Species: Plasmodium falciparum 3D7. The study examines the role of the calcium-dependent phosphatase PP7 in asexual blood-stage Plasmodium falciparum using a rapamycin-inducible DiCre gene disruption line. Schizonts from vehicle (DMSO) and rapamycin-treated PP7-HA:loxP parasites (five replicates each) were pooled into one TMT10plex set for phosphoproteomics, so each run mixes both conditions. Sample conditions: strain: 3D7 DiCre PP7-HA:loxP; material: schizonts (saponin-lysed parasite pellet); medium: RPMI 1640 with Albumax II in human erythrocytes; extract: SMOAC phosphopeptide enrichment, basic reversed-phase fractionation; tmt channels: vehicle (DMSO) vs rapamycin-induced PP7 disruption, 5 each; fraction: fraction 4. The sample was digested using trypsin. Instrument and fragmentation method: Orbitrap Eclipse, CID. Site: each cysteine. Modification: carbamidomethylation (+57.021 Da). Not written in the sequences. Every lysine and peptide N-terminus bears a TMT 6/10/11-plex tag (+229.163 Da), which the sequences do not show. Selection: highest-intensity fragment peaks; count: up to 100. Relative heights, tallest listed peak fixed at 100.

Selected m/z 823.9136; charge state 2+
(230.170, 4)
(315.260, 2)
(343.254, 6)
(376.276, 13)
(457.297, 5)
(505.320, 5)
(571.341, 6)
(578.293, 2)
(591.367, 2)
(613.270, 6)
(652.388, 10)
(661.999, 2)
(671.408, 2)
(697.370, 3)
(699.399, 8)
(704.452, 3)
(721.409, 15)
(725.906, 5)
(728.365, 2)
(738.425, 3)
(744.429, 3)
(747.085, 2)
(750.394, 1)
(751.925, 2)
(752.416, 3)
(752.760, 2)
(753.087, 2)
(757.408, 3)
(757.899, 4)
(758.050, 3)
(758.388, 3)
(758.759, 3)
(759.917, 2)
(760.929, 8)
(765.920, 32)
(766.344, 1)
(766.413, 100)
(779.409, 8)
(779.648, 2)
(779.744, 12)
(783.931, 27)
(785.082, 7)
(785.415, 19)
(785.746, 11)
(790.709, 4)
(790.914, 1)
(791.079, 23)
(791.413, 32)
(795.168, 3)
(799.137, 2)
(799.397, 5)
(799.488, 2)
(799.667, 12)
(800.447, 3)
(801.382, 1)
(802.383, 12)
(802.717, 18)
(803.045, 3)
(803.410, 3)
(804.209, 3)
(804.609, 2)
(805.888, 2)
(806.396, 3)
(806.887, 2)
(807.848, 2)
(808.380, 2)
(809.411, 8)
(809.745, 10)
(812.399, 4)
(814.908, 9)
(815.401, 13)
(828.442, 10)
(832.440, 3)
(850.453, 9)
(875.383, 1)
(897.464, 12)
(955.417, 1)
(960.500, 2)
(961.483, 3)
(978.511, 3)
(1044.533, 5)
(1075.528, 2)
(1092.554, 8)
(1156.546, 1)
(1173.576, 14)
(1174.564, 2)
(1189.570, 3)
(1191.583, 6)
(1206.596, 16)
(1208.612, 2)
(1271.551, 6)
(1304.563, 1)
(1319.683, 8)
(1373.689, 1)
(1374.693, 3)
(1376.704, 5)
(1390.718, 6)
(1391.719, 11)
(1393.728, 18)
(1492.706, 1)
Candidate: LNNQES[Phospho]FEK (confidence 0.99)
Formula: C63[13C]8H114N15[15N]2O25P
Monoisotopic mass: 1645.8118 Da
Mass error: +0.5 ppm
Bonds covered: 8 of 8
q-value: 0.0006
Protein match: Gamma-tubulin complex component, putative (PF3D7_1453400, Q8IKU4)
Position in protein: 245-253
Neutral mass: 1645.813 Da
Fragment assignments:
- whole tag, 230.170
- a1, 315.260
- b1, 343.254
- y1, 376.276
- b2, 457.297
- y2, 505.320
- b3, 571.341
- y3, 652.388
- a4, 671.408
- b4, 699.399
- y4-H3PO4, 721.409
- a5, 800.447
- y4-H2O, 801.382
- prec-H2O^2, 814.908
- prec-NH3^2, 815.401
- b5, 828.442
- y5-H3PO4, 850.453
- b6-H3PO4, 897.464
- y6-H3PO4, 978.511
- b7-H3PO4, 1044.533
- y7-H3PO4, 1092.554
- b8-H3PO4, 1173.576
- y8-H3PO4, 1206.596
- b8, 1271.551
- y8, 1304.563